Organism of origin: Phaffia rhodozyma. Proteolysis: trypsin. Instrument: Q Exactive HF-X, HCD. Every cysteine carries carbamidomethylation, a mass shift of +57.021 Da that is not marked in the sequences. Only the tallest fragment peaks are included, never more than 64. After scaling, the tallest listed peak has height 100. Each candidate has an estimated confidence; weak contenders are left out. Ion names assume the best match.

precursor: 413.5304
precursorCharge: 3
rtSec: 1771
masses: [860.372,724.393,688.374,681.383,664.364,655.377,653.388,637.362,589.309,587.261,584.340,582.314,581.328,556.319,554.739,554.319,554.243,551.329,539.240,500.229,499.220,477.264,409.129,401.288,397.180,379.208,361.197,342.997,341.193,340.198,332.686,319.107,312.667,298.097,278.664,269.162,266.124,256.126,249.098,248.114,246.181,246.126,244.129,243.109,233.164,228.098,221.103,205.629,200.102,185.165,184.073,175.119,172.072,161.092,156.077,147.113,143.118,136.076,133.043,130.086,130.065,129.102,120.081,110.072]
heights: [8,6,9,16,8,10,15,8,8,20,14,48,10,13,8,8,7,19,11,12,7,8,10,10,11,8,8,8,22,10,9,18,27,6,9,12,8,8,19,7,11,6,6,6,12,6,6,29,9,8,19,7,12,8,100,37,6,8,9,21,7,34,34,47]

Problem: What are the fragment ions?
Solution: immonium H at 110.072; immonium C(cam) at 133.043; y1+ at 156.077; y2+ at 269.162; internal-SCA at 319.107; y3+ at 340.198; b3-H2O+ at 361.197; b3+ at 379.208; y8++ at 499.220; y4+ at 500.229; b4+ at 539.240; y9-H2O++ at 554.243; y9-NH3++ at 554.739; y5+ at 587.261; y7+ at 860.372

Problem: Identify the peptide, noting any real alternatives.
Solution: IQHCISCAIH (99%)

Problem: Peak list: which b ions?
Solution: b3 and b4.

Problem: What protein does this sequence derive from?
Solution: 40S ribosomal protein S26 (A0A0F7SNC7), residues 105 to 114.

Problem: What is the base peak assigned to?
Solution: The m/z 156.077 peak is y1+, meaning the last residue (H), charge 1+.